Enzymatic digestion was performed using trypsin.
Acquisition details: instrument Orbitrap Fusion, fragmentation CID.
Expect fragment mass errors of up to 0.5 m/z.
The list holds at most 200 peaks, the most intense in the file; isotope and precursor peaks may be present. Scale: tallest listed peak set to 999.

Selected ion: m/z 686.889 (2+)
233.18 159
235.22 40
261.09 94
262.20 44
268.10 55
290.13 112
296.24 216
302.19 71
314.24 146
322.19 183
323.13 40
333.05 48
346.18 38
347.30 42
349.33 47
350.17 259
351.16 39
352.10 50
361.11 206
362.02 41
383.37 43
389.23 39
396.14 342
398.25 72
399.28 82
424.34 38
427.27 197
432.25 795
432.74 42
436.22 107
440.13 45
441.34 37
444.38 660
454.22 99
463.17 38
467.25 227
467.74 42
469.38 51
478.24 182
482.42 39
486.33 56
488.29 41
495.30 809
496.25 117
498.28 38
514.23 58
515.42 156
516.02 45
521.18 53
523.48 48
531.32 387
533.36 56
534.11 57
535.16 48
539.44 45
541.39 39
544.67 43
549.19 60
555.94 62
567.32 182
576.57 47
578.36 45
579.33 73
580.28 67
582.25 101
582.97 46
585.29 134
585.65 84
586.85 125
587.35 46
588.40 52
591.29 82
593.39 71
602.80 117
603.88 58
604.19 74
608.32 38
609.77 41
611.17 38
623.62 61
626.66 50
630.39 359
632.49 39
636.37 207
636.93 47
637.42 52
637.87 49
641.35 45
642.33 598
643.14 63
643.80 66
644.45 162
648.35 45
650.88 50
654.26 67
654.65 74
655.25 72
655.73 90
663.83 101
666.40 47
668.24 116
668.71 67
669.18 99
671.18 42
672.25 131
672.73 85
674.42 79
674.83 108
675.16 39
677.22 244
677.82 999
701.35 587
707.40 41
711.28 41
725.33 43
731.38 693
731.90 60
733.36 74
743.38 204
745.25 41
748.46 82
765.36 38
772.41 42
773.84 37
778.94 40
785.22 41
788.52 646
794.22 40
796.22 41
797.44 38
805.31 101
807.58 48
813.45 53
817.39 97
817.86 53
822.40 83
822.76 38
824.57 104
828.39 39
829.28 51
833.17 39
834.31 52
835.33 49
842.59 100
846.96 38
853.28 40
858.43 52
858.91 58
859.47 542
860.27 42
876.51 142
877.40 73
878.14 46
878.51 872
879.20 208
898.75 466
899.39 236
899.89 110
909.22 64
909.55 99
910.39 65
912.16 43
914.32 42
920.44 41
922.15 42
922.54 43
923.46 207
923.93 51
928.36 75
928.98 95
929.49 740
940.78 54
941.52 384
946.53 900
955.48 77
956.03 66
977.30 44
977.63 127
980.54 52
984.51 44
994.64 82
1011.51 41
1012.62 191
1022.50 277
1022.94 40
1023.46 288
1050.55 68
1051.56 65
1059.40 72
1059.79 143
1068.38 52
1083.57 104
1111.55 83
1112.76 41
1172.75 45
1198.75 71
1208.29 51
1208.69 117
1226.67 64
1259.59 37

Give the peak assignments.
290.13 y2, 296.24 b3-18, 314.24 b3, 361.11 y3, 362.02 y3 iso1, 399.28 a4, 427.27 b4, 432.25 y4, 486.33 a5, 531.32 y5, 567.32 b6-18, 585.29 b6, 586.85 y12^2, 630.39 y13^2, 644.45 y6, 677.82 precursor-18^2, 701.35 y7, 788.52 y8, 824.57 b9-18, 842.59 b9, 859.47 y9, 929.49 y10-17, 941.52 b10, 946.53 y10, 994.64 b11-18, 1012.62 b11, 1083.57 b12, 1172.75 y12, 1198.75 b13

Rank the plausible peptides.
1. ISILSASGLVAADR, probability 99%

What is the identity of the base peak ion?
The m/z 677.82 peak is precursor-18^2, meaning the whole peptide after loss of water.

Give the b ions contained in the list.
b3, b4, b6, b9, b10, b11, b12 and b13.